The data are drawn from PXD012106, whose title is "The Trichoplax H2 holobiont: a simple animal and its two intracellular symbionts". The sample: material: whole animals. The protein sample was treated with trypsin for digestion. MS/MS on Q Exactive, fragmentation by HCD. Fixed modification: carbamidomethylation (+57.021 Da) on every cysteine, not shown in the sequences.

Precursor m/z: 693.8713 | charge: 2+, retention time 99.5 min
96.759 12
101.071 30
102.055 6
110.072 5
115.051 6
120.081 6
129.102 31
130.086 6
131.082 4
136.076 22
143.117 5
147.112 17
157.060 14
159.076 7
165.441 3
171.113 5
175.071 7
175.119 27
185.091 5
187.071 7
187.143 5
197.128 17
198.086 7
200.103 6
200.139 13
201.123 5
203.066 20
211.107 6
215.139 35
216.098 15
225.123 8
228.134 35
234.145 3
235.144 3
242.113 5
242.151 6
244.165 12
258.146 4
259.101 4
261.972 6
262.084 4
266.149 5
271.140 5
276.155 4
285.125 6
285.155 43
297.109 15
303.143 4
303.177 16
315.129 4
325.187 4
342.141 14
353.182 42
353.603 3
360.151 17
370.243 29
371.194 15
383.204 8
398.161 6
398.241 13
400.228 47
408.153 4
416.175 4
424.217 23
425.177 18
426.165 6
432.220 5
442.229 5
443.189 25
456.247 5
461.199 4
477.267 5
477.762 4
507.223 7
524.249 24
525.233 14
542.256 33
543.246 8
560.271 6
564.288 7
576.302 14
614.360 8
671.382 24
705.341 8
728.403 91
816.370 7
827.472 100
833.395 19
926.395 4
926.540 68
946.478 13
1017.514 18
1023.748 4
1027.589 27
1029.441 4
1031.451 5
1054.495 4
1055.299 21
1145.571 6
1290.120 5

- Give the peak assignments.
  175.119 [y1+] | 303.177 [y2+] | 400.228 [y3+] | 614.360 [y5+] | 671.382 [y6+] | 728.403 [y7+] | 827.472 [y8+] | 926.540 [y9+] | 1027.589 [y10+] | 259.101 [b3+] | 360.151 [b4+] | 461.199 [b5+] | 560.271 [b6+] | 383.204 [y3-NH3+] | 342.141 [b4-H2O+] | 443.189 [b5-H2O+] | 542.256 [b6-H2O+] | 543.246 [b6-NH3+] | 198.086 [GGT-H2O internal] | 216.098 [GGT internal] | 101.071 [imm. Q]

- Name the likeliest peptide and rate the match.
  1) GSNTTVVGGTLPQR (prob. 99%)
Apparently also in the isolation window: EIQALQESNVEK [z=2] - 147.112 [y1+] | 276.155 [y2+] | 371.194 [b3+] | 442.229 [b4+] | 576.302 [y5+] | 705.341 [y6+] | 833.395 [y7+] | 946.478 [y8+] | 1017.514 [y9+] | 1145.571 [y10+]